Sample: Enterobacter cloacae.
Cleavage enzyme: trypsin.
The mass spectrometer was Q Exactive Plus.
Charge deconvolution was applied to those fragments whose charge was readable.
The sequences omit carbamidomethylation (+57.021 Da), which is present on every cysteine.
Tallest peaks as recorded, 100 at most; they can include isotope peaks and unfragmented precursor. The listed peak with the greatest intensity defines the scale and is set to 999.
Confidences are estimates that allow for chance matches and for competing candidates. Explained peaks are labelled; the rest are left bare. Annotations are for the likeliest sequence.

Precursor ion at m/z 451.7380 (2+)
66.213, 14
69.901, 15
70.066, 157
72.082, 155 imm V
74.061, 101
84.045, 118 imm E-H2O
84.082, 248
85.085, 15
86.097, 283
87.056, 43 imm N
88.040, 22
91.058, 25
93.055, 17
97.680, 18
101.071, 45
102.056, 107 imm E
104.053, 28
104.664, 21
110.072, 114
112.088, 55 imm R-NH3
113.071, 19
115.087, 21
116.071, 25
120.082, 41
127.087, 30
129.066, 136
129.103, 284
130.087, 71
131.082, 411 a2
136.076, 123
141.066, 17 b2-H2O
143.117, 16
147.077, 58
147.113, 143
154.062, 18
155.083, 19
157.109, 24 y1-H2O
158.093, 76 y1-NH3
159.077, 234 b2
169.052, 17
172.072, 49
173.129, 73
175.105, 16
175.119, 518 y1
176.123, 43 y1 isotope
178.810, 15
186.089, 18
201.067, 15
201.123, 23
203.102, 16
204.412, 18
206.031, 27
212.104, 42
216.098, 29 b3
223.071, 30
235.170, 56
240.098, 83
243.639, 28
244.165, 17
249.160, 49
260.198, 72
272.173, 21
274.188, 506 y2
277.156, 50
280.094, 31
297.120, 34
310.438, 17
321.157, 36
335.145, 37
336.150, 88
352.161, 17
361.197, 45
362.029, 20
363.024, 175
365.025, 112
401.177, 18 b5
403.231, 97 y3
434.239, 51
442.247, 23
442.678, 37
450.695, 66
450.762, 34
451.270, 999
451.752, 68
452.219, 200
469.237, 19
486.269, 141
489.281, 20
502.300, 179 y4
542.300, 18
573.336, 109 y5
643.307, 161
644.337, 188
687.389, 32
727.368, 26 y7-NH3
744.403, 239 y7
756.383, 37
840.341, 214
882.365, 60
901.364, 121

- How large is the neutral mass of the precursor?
  M = (m/z − 1.00728) × 2 = 901.461 Da.

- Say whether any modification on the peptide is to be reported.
  The answer is no.

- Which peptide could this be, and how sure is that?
  SAGNAVEVR
Confidence in the match: 99%

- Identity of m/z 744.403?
  m/z: 744.403 | Ion: y7 | Description: the last 7 residues (GNAVEVR), charge 1+

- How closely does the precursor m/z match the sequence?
  The expected m/z is 451.7381, making the error -0.3 ppm.

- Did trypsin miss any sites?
  No, none.

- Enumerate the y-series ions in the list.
  y1, y2, y3, y4, y5 and y7.